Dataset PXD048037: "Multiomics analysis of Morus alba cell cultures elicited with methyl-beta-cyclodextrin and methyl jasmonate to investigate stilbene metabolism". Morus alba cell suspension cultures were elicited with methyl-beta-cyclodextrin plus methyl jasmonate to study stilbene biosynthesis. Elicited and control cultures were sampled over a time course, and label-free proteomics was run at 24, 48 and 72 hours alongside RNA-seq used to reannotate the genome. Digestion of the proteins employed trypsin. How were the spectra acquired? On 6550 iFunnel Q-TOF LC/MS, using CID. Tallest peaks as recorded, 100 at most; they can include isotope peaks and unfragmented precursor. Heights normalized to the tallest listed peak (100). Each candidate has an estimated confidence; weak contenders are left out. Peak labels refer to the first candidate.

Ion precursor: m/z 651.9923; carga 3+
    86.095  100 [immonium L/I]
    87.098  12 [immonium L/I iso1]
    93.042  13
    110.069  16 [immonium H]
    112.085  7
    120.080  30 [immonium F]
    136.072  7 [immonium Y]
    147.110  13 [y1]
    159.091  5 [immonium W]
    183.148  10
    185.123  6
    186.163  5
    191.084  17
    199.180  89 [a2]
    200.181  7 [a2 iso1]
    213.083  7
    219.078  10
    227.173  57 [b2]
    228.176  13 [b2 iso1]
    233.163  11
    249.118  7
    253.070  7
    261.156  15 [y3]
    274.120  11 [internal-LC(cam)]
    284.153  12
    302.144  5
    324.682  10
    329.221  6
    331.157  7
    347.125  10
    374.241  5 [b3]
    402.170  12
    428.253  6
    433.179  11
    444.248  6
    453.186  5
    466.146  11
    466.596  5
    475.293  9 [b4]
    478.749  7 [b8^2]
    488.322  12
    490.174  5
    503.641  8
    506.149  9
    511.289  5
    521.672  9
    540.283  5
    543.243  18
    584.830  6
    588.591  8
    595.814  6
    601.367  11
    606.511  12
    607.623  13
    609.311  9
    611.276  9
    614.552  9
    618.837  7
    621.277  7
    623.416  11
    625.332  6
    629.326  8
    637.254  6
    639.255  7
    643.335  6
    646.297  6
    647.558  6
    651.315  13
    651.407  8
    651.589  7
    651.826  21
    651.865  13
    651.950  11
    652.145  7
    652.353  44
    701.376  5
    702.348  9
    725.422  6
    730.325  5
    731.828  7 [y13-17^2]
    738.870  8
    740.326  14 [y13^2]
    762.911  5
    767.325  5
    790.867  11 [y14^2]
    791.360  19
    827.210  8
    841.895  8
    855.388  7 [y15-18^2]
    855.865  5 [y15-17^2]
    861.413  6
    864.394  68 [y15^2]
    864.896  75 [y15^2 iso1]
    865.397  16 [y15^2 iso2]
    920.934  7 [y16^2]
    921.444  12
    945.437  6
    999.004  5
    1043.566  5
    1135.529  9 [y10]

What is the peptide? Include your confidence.
ILFTALC(cam)HTDAYTWGGK (99%)

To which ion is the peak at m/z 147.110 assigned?
The peak at m/z 147.110 is y1: the last residue (K), charge 1+.

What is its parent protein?
S-(hydroxymethyl)glutathione dehydrogenase (L484_015899, W9QX22, Morus notabilis), residues 41 to 57.

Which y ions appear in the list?
y1, y3, y10, y13, y14, y15 and y16.